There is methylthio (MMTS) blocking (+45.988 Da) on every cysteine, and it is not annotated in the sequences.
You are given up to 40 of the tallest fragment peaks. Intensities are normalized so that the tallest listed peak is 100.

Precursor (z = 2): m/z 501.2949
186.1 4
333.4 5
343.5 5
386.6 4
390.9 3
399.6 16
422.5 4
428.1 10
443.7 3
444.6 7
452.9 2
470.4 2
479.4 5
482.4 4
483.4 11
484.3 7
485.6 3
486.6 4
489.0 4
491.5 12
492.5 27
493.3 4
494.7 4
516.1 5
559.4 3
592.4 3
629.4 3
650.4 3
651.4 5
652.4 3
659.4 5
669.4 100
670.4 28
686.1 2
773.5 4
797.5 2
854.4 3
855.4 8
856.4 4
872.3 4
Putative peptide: FGKPQTPVK - 0.99
Modified residues: none
Molecular formula: C47H76N12O12
Mass error: +4.7 ppm
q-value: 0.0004
Species: Bemisia tabaci
Assignments:
343.5 → y3
669.4 → y6
797.5 → y7
399.6 → y7^2
428.1 → y8^2
333.4 → b3
659.4 → b6
651.4 → y6-18
492.5 → precursor-18^2
670.4 → y6 iso1

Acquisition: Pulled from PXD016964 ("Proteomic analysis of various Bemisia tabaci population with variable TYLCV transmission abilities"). The sample was obtained from Bemisia tabaci. Sample conditions: material: whole adult insects; medium: cotton seedlings. The peptides result from digestion with trypsin. Spectra were acquired on LTQ Orbitrap Velos. The fragment scans are low resolution (about ±0.5 m/z).